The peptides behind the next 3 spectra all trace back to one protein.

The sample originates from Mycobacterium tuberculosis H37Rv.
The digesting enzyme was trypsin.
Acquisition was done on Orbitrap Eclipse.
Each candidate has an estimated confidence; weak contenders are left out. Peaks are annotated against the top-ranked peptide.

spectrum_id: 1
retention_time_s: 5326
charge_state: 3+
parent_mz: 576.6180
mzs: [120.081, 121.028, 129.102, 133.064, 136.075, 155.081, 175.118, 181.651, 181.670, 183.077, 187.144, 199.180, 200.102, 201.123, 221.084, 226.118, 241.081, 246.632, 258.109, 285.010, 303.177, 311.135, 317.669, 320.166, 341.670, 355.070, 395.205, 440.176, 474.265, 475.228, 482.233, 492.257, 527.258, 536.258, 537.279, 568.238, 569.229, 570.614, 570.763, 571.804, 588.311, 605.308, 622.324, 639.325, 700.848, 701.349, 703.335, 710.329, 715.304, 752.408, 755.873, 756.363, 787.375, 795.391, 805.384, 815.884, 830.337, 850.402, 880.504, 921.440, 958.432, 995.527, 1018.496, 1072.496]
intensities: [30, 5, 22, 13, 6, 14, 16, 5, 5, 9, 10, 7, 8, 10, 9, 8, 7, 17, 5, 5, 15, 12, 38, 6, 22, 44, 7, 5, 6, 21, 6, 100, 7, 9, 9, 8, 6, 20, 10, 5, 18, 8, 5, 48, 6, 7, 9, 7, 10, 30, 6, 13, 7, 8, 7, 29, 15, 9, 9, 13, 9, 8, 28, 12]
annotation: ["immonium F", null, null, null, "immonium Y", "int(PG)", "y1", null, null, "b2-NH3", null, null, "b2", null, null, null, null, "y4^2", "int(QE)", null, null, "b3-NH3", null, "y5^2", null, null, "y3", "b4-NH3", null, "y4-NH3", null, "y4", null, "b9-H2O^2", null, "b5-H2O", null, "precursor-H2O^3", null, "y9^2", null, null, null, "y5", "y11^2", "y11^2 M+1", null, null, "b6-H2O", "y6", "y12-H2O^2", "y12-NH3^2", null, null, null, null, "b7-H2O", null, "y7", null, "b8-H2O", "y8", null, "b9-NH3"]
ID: QAQEEFDKLFPGYR
Reliability: 99%
Close rivals: none

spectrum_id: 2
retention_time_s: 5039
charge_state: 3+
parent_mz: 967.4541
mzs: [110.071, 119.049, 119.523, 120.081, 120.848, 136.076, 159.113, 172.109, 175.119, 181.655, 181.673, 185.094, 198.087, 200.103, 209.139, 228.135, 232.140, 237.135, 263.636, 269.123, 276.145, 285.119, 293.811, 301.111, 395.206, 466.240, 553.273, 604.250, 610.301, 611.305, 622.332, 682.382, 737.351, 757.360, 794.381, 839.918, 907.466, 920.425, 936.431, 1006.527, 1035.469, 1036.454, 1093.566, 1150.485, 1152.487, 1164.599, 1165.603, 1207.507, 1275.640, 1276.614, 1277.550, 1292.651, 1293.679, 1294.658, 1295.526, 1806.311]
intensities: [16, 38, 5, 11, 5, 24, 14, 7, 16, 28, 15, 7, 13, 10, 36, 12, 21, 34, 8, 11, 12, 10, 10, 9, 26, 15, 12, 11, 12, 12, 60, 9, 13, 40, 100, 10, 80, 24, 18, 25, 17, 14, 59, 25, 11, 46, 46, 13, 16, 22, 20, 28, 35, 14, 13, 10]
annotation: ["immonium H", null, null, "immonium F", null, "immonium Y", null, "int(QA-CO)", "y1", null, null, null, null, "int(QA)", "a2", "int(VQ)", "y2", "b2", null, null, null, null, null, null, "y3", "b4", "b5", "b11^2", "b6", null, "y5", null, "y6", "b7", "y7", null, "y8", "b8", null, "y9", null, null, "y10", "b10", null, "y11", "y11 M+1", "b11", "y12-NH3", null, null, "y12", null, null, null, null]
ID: HVTQSGFYDDGSQSVQASVLGDQVYGR
Reliability: 99%
Close rivals: none

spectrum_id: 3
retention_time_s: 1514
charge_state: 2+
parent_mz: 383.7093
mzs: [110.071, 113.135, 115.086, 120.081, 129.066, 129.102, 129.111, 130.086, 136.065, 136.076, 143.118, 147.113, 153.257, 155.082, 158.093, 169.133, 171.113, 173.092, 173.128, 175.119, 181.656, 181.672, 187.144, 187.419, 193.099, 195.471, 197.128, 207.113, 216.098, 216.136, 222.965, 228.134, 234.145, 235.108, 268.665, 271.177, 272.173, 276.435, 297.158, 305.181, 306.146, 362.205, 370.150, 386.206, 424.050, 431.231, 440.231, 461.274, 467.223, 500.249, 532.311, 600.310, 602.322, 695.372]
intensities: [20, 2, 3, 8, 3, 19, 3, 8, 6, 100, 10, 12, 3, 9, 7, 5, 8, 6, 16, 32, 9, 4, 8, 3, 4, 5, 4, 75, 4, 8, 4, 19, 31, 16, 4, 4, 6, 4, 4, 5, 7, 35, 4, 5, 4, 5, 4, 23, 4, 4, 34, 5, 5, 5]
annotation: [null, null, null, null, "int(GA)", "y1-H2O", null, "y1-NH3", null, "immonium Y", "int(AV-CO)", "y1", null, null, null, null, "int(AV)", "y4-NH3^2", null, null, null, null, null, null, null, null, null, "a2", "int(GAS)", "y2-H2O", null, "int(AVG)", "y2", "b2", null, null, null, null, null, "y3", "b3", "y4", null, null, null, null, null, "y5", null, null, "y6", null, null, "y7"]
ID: AYAVGASK
Reliability: 99%
Close rivals: none

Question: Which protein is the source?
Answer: Trehalose monomycolate exporter MmpL3 (mmpL3, P9WJV5).

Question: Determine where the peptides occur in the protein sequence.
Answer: HVTQSGFYDDGSQSVQASVLGDQVYGR (37-63), QAQEEFDKLFPGYR (435-448), AYAVGASK (497-504).

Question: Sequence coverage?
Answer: They cover 49 of 944 residues (5%).